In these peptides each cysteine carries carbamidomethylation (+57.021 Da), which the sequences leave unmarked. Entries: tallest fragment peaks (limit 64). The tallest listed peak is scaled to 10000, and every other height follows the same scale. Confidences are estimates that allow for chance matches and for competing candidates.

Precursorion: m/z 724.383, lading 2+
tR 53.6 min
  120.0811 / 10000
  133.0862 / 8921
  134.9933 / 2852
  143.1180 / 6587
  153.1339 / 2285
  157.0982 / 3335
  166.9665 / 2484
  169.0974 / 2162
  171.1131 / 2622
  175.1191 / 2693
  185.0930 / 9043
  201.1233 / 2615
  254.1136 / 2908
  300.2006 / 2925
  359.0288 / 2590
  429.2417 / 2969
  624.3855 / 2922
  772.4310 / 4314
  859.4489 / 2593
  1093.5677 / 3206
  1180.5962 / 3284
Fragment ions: 153.1339 y1 | 300.2006 y2 | 429.2417 y3 | 772.4310 y6 | 859.4489 y7 | 1093.5677 y9 | 1180.5962 y10 | 171.1131 b2 | 143.1180 a2 | 157.0982 internal-PS-CO | 185.0930 internal-PS | 120.0811 immonium F
Peptide: AVPSSFSPFVEFK(+6.02)
Posterior probability: 0.99
Modifications: a heavy SILAC label on K13; Molecular formula: C64[13C]6H100N14O19; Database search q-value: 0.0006; Source protein: Nuclear factor related to kappa-B-binding protein (Nfrkb, Q6PIJ4); Location: 440-452; Order not shown by the fragments: A1-V2, S5-F6, P8-V10

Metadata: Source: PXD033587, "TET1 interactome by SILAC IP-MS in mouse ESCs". The sample was sourced from Mus musculus. Conditions of this sample: material: embryonic stem cells; silac mix: Tet1 FLAG IP (light) vs empty vector IP (heavy). Enzyme used for proteolysis: trypsin. The instrument in this experiment was LTQ Orbitrap Velos; ions were fragmented by HCD.